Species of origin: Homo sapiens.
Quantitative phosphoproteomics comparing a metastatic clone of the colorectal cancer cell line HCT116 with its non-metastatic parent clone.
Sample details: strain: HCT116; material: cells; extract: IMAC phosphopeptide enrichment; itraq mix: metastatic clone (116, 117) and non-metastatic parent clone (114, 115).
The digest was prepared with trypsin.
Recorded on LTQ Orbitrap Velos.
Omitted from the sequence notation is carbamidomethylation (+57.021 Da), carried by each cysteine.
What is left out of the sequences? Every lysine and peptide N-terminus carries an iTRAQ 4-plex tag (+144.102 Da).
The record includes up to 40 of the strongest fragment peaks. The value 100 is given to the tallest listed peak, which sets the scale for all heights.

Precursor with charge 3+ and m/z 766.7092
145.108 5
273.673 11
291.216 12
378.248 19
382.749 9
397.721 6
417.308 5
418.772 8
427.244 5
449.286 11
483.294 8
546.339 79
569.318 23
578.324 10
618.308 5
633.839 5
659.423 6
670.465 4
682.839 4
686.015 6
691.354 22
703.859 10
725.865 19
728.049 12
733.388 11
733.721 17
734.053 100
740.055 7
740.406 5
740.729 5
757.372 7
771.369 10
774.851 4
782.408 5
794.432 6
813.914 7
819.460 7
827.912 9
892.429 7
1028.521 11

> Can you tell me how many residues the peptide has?
Length: 16 residues.

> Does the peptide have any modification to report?
Yes, report phosphorylation on S5.

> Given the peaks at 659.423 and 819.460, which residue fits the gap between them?
The gap amounts to 160.037; the matching residue is cysteine (C) with carbamidomethylation at residue mass 160.031.

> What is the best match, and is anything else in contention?
KPRPS(ph)EGDEDCLPASK
Probability correct: 99%
Competing matches: nothing close

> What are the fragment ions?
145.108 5 tag ion
273.673 11 y4++
291.216 12 y1+
378.248 19 y2+
382.749 9 ?
397.721 6 ?
417.308 5 b1+
418.772 8 b5-H3PO4++
427.244 5 ?
449.286 11 y3+
483.294 8 b6-H3PO4++
546.339 79 y4+
569.318 23 b8-H3PO4++
578.324 10 ?
618.308 5 b8++
633.839 5 b9-H3PO4++
659.423 6 y5+
670.465 4 b3+
682.839 4 ?
686.015 6 ?
691.354 22 b10-H3PO4++
703.859 10 ?
725.865 19 ?
728.049 12 ?
733.388 11 ?
733.721 17 ?
734.053 100 precursor-H3PO4+++
740.055 7 ?
740.406 5 ?
740.729 5 ?
757.372 7 ?
771.369 10 b11-H3PO4++
774.851 4 ?
782.408 5 ?
794.432 6 ?
813.914 7 ?
819.460 7 y6+
827.912 9 b12-H3PO4++
892.429 7 y15-H3PO4++
1028.521 11 ?

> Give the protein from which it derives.
Ribonuclease P protein subunit p30 (RPP30, P78346), residues 247 to 262.

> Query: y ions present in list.
y1, y2, y3, y4, y5 and y6.

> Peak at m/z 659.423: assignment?
The m/z 659.423 peak is y5+, meaning the last 5 residues (LPASK), charge 1+.

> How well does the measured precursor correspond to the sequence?
The m/z calculates to 766.7102, so the error is -1.3 ppm.